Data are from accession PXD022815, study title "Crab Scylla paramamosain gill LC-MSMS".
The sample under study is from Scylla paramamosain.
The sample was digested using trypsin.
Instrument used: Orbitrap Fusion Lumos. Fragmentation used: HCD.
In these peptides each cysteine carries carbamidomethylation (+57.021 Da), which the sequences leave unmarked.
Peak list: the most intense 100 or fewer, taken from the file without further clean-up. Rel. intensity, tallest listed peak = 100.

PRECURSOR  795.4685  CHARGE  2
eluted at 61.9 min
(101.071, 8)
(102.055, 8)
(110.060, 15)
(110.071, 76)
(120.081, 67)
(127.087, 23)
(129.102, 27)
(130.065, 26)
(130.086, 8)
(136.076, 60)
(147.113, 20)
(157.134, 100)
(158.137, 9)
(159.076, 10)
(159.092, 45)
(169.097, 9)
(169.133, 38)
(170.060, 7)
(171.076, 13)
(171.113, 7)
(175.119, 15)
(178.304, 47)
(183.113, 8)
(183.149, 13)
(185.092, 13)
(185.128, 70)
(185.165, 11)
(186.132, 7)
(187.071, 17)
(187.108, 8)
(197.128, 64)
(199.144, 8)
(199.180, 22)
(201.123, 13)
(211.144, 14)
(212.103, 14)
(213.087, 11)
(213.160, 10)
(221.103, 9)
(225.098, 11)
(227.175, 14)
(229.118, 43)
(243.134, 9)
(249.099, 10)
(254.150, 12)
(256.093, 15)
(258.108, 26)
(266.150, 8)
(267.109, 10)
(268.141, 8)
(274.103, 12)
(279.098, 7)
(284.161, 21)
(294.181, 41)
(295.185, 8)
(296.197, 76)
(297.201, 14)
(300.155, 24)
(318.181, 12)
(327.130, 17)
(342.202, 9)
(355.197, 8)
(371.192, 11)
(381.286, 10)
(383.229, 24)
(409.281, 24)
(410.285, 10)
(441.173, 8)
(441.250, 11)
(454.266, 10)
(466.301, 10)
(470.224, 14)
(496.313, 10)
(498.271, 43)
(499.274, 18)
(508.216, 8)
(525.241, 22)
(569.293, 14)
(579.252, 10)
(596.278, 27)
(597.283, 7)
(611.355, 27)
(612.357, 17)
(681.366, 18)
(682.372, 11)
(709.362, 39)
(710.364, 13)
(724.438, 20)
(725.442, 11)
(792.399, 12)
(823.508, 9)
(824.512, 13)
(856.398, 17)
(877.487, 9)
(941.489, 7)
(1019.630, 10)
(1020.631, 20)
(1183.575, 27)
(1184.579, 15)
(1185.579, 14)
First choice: ALIDASPVVIIGFFK [0.99]
Modifications: none
Molecular formula: C78H124N16O19
Precursor error: -0.3 ppm
Backbone bonds with an ion: 9 of 14
From protein: Protein disulfide-isomerase (O3P69_013689, A0AAW0SPC2)
Species: Scylla paramamosain
Measured neutral mass: 1588.922 Da
Peak identities: imm. F = 120.081; y_1-18 = 129.102; y_1-17 = 130.086; y_1 = 147.113; a_2 = 157.134; a_2 iso1 = 158.137; b_2 = 185.128; b_2 iso1 = 186.132; internal DAS-18 = 256.093; internal SPV-18 = 266.150; internal DAS = 274.103; internal SPV = 284.161; y_2 = 294.181; y_2 iso1 = 295.185; internal PVV = 296.197; internal PVV iso1 = 297.201; internal IDA = 300.155; internal IGF = 318.181; internal LID = 342.202; internal ASPV = 355.197; internal SPVV = 383.229; internal PVVI = 409.281; internal PVVI iso1 = 410.285; y_3 = 441.250; y_4 = 498.271; y_4 iso1 = 499.274; y_5 = 611.355; y_5 iso1 = 612.357; y_6 = 724.438; y_6 iso1 = 725.442; y_7 = 823.508; y_9 = 1019.630